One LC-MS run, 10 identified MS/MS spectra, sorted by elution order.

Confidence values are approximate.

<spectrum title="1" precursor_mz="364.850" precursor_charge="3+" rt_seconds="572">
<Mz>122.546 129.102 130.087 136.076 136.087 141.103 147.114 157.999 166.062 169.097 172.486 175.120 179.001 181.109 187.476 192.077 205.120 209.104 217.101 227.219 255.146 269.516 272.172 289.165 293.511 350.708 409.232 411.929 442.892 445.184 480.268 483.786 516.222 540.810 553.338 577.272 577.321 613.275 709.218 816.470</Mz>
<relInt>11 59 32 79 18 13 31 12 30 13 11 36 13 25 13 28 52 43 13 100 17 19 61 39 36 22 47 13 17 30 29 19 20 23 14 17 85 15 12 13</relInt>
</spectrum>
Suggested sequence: AHGSYPAHPR 0.99
Formula: C48H69N17O13
Share of listed intensity explained: 51%
Bond coverage: 6 of 9
Assignments:
577.321 → y5
136.076 → Y immonium
272.172 → y2
205.120 → y3++
409.232 → y3
209.104 → b2
289.165 → y5++
175.120 → y1
445.184 → internal-HGSY
480.268 → y4
181.109 → a2
516.222 → b5
255.146 → y2-NH3
613.275 → b6
141.103 → internal-PA-CO
169.097 → internal-PA

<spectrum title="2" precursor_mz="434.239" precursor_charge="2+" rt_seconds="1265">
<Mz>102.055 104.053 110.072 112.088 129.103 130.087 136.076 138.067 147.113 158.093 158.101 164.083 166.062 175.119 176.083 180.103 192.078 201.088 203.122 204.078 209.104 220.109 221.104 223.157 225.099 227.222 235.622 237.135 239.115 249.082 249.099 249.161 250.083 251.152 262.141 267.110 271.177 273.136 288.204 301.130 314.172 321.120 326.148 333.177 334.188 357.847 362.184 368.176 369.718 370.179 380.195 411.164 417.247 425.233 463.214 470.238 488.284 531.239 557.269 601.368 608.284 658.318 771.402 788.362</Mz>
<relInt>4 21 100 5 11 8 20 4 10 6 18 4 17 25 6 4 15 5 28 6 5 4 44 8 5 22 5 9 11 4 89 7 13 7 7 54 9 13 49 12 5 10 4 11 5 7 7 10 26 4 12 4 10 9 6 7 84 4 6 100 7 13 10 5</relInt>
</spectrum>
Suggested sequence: EHIAELR 0.98
Formula: C37H62N12O12
Share of listed intensity explained: 59%
Bond coverage: 6 of 6
Assignments:
110.072 → H immonium
601.368 → y5
249.099 → b2-H2O
488.284 → y4
267.110 → b2
288.204 → y2
369.718 → y6++
175.119 → y1
380.195 → b3
239.115 → a2
417.247 → y3
425.233 → p-H2O++
271.177 → y2-NH3
223.157 → internal-HI-CO
362.184 → b3-H2O
251.152 → internal-HI
158.093 → y1-NH3
314.172 → internal-IAE
201.088 → internal-AE
112.088 → R-NH3 immonium
102.055 → a1
Probably co-isolated: MVHYLTSHADK (3+, m/z 434.55): y1 147.113, y2 262.141, y3 333.177, b3 368.176, y4 470.238, b4 531.239, y5 557.269, y6 658.318, y7 771.402

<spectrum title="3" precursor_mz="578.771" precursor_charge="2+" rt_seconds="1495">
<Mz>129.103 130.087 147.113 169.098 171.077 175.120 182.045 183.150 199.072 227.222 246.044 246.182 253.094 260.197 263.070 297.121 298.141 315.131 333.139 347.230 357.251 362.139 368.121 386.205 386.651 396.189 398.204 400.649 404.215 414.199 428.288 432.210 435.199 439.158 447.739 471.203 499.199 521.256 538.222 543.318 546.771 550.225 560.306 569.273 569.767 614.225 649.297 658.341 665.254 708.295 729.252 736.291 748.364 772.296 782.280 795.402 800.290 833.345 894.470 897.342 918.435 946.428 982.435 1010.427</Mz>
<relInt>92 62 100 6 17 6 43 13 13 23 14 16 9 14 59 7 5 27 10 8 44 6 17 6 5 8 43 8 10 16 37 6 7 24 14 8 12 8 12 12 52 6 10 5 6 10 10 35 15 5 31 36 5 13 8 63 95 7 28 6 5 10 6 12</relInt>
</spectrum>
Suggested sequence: DM(ox)VHDDAPLK 0.99
Formula: C48H77N13O18S
Share of listed intensity explained: 78%
Bond coverage: 9 of 9
Assignments:
147.113 → y1
800.290 → b7
129.103 → y1-H2O
795.402 → y7
130.087 → y1-NH3
263.070 → b2
546.771 → p-CH4SO++
357.251 → y3
398.204 → y7++
428.288 → y4
736.291 → b7-CH4SO
658.341 → y6
729.252 → b6
894.470 → y8
439.158 → internal-HDDA
368.121 → internal-HDD
665.254 → b6-CH4SO
447.739 → y8++
260.197 → y2
199.072 → b2-CH4SO
772.296 → a7
543.318 → y5
1010.427 → b9
499.199 → b4
614.225 → b5
946.428 → b9-CH4SO
253.094 → internal-HD
521.256 → y9++
471.203 → a4
400.649 → b7++
782.280 → b7-H2O
435.199 → b4-CH4SO
833.345 → b8-CH4SO
550.225 → b5-CH4SO
569.767 → p-H2O++
982.435 → a9
169.098 → internal-AP
897.342 → b8
362.139 → b3
298.141 → b3-CH4SO

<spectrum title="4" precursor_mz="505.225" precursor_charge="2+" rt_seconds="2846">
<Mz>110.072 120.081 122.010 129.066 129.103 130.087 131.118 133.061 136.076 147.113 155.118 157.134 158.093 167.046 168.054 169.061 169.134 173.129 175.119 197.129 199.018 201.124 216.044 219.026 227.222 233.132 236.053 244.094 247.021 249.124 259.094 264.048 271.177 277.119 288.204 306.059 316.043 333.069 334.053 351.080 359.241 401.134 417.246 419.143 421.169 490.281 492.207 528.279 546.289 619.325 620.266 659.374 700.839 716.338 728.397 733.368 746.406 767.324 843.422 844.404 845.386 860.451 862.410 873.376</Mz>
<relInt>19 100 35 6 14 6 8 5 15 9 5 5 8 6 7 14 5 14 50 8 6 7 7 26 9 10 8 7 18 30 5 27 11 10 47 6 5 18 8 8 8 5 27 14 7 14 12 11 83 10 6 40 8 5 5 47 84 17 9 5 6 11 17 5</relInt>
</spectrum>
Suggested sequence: C[+45.9877]NSLEEIR 0.90
Assignments:
746.406 → y6
546.289 → y4
175.119 → y1
288.204 → y2
659.374 → y5
122.010 → a1
264.048 → b2
417.246 → y3
247.021 → b2-NH3
333.069 → b3-H2O
173.129 → internal-SL-CO
528.279 → y4-H2O
860.451 → y7
271.177 → y2-NH3
843.422 → y7-NH3
158.093 → y1-NH3
351.080 → b3
236.053 → a2
334.053 → b3-NH3
201.124 → internal-SL
728.397 → y6-H2O
259.094 → internal-EE

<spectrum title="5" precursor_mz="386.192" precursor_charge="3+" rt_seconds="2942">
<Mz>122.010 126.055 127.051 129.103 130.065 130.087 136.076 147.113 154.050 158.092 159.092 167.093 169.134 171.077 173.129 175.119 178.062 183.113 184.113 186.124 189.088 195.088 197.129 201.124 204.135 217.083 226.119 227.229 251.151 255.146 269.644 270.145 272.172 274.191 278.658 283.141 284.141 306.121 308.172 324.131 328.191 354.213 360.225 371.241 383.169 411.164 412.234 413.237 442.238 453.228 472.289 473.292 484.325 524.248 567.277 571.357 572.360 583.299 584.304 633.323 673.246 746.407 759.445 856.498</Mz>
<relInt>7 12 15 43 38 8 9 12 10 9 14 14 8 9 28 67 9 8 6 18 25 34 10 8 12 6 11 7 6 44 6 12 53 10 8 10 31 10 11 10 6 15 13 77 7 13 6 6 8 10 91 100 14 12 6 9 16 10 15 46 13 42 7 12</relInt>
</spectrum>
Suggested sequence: SEGHLC[+45.9877]LPVR 0.90
Assignments:
371.241 → y3
175.119 → y1
633.323 → y5
746.407 → y6
189.088 → a2
186.124 → y3++
354.213 → y3-NH3
484.325 → y4
411.164 → b4
673.246 → b6
524.248 → b5
308.172 → internal-GHL
306.121 → internal-EGH-H2O
274.191 → y2
324.131 → internal-EGH
158.092 → y1-NH3
442.238 → y7++
383.169 → a4
217.083 → b2

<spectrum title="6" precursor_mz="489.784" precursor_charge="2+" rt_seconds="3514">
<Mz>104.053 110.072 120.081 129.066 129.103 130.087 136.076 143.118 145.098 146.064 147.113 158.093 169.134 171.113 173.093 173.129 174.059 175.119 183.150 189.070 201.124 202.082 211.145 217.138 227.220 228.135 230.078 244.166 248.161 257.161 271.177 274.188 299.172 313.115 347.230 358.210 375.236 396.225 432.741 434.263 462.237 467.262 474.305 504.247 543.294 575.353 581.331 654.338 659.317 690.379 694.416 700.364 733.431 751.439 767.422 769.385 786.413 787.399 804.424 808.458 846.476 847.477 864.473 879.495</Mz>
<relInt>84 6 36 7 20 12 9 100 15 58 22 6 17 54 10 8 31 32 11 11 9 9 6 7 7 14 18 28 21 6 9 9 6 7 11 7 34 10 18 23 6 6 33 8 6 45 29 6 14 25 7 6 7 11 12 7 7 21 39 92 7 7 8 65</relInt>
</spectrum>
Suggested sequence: VAGGLFSVTK 0.99
Formula: C45H75N11O13
Share of listed intensity explained: 43%
Bond coverage: 9 of 9
Assignments:
143.118 → a2
808.458 → y8
879.495 → y9
171.113 → b2
120.081 → F immonium
581.331 → y5
434.263 → y4
147.113 → y1
248.161 → y2
129.103 → y1-H2O
228.135 → b3
130.087 → y1-NH3
347.230 → y3
751.439 → y7
201.124 → internal-VT
173.129 → internal-VT-CO
733.431 → y7-H2O
129.066 → internal-AG
694.416 → y6
299.172 → internal-AGGL

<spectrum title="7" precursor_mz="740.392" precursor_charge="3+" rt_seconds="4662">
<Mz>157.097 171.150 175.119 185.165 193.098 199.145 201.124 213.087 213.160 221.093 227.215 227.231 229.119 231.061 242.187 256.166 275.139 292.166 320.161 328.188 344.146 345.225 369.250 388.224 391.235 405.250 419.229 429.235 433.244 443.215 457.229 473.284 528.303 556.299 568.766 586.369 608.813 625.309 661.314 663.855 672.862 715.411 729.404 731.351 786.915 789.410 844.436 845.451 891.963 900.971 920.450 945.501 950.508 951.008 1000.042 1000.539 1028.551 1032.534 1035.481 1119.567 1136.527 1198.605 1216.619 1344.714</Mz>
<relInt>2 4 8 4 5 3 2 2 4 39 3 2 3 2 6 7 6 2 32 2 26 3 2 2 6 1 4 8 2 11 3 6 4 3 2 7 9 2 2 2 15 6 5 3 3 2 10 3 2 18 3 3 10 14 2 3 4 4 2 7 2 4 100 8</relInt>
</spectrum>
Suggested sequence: YGVVLDDIKPSSTEELQAVR 0.99
Formula: C97H159N25O34
Share of listed intensity explained: 86%
Bond coverage: 16 of 19
Assignments:
1216.619 → y11
221.093 → b2
320.161 → b3
344.146 → internal-LDD
900.971 → y16++
672.862 → y12++
951.008 → y17++ isotope
443.215 → internal-VLDD
950.508 → y17++
608.813 → y11++
1344.714 → y12
175.119 → y1
1119.567 → y10
586.369 → y5
256.166 → internal-GVV
391.235 → a4
715.411 → y6
242.187 → internal-IK
473.284 → y4
193.098 → a2
729.404 → y13++
213.160 → internal-VL
171.150 → internal-VV-CO
1032.534 → y9
1198.605 → y11-H2O
185.165 → internal-VL-CO
419.229 → b4
1028.551 → y19++
945.501 → y8
457.229 → internal-LDDI
1000.539 → y18++ isotope
786.915 → y14++
199.145 → internal-VV
345.225 → y3
229.119 → internal-LD
663.855 → y12-H2O++
1000.042 → y18++
292.166 → a3
201.124 → internal-LD-CO
328.188 → internal-VLD
157.097 → internal-GV
369.250 → internal-GVVL
231.061 → internal-DD
891.963 → y16-H2O++

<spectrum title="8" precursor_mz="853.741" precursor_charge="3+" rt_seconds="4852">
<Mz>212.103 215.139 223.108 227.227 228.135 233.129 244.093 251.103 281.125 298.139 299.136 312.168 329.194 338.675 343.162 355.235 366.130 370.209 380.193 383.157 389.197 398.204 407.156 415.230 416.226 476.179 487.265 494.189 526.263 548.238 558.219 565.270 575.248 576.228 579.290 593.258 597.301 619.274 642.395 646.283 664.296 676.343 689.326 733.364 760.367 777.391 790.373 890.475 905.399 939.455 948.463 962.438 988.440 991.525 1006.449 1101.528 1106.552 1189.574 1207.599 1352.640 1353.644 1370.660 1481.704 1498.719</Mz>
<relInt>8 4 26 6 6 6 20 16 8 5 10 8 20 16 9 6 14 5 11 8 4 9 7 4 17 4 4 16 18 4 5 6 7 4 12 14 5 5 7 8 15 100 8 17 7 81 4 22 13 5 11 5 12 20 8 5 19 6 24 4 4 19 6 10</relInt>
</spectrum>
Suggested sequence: SYDQVAPGGSVQYTDTITPYSPGR 0.99
Formula: C112H167N29O40
Share of listed intensity explained: 80%
Bond coverage: 16 of 23
Assignments:
676.343 → y6
777.391 → y7
223.108 → a2
1207.599 → y11
890.475 → y8
329.194 → y3
991.525 → y9
244.093 → internal-DQ
1370.660 → y12
1106.552 → y10
526.263 → internal-PGGSVQ
416.226 → y4
494.189 → b4
338.675 → y6++
251.103 → b2
664.296 → b6
593.258 → b5
366.130 → b3
579.290 → y5
948.463 → y18++
380.193 → y7-H2O++
299.136 → internal-PGGS
1498.719 → y13
343.162 → internal-DQV
398.204 → internal-PGGSV
212.103 → internal-PGG
312.168 → y3-NH3
646.283 → b6-H2O
575.248 → b5-H2O
760.367 → y7-NH3
407.156 → internal-YDQ
1481.704 → y13-NH3
228.135 → internal-QV
939.455 → y18-H2O++
487.265 → y9-H2O++
1353.644 → y12-NH3
215.139 → internal-TI
576.228 → b5-NH3
1352.640 → y12-H2O
476.179 → b4-H2O
389.197 → y7++

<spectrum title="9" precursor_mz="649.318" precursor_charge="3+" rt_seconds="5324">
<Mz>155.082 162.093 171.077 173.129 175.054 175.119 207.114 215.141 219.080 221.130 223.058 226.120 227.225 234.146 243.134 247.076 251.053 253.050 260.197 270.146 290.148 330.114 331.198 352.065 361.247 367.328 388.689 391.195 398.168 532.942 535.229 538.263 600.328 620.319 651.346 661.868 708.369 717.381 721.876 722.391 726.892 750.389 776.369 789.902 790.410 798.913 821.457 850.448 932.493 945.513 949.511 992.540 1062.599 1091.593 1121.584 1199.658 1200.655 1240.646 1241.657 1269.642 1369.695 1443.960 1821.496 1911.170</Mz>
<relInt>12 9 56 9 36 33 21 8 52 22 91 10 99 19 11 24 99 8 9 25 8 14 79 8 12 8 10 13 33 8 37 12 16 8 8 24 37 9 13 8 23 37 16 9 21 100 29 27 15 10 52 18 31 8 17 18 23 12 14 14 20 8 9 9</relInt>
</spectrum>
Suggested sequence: TC[+45.9877]VPGAGDHIQLGLFTDR 0.90
Assignments:
798.913 → y15++
251.053 → b2
223.058 → a2
949.511 → y8
535.229 → internal-PGAGDH
750.389 → y14++
708.369 → y6
175.119 → y1
398.168 → internal-PGAGD
1062.599 → y9
821.457 → y7
1200.655 → y10 isotope
1199.658 → y10
600.328 → y10++
932.493 → y8-NH3
391.195 → y3
721.876 → y13++
538.263 → y4
155.082 → internal-PG
226.120 → internal-PGA
789.902 → y15-H2O++
651.346 → y5
532.942 → y15+++
290.148 → y2

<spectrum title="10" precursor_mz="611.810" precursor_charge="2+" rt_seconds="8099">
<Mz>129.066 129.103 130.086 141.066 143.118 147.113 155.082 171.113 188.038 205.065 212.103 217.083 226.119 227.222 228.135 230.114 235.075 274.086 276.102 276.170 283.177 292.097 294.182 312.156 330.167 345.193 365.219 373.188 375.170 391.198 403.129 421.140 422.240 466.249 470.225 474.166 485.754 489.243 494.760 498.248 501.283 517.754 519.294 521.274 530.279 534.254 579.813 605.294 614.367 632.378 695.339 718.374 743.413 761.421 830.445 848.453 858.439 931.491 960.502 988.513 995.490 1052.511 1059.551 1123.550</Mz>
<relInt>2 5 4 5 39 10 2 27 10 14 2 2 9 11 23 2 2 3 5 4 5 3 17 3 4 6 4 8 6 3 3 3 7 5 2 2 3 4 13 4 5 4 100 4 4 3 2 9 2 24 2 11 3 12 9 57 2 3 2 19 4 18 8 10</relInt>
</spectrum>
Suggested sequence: VAGM(ox)SELPGAFK 0.99
Formula: C54H87N13O17S
Share of listed intensity explained: 81%
Bond coverage: 11 of 11
Assignments:
519.294 → y5
848.453 → y8
143.118 → a2
171.113 → b2
632.378 → y6
228.135 → b3
988.513 → y10-CH4SO
1052.511 → y10
294.182 → y2
205.065 → internal-GM(ox)
761.421 → y7
147.113 → y1
1123.550 → y11
226.119 → internal-PGA
830.445 → y8-H2O
1059.551 → y11-CH4SO
373.188 → internal-PGAF
422.240 → y4
375.170 → b4
129.103 → y1-H2O
276.102 → internal-AGM(ox)
466.249 → y9-CH4SO++
517.754 → y10-H2O++
276.170 → y2-H2O
498.248 → y9++
365.219 → y3
995.490 → y9
130.086 → y1-NH3
489.243 → y9-H2O++
330.167 → internal-SEL
931.491 → y9-CH4SO
292.097 → internal-GM(ox)S
421.140 → internal-GM(ox)SE
274.086 → internal-GM(ox)S-H2O
312.156 → internal-SEL-H2O
743.413 → y7-H2O
235.075 → internal-M(ox)S
129.066 → internal-AG
155.082 → internal-PG
579.813 → p-CH4SO++
217.083 → internal-SE

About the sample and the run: Taxon: Danio rerio. Digest: trypsin. Fragmentation = HCD.